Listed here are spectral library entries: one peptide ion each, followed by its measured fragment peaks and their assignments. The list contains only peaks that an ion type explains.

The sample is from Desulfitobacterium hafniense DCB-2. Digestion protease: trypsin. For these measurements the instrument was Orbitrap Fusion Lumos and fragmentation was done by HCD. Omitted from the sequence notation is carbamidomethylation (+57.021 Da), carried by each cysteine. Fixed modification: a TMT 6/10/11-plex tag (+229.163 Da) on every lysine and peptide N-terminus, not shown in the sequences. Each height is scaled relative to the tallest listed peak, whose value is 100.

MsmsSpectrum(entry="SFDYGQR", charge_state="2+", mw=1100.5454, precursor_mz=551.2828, masses=[799.385,785.360,742.364,714.367,638.294,579.300,542.769,542.277,506.237,464.273,436.278,360.200,349.152,343.174,317.204,303.178,289.208,286.152,230.171,175.120,158.093,157.109,136.076,120.081,112.087,101.071], heights=[16,5,19,6,3,100,2,2,10,9,4,5,3,4,47,2,17,6,58,39,14,2,25,5,4,4], ion=["b(5)","y(6)","b(4)","a(4)","y(5)","b(3)","parent-NH3 2+","parent-H2O 2+","y(4)-NH3","b(2)","a(2)","y(3)","internal-YGQ","y(3)-NH3","b(1)","y(2)","a(1)","y(2)-NH3","cleaved tag","y(1)","y(1)-NH3","y(1)-H2O","imm(Y)","imm(F)","imm(R-NH3)","imm(Q)"])
P(correct): 0.99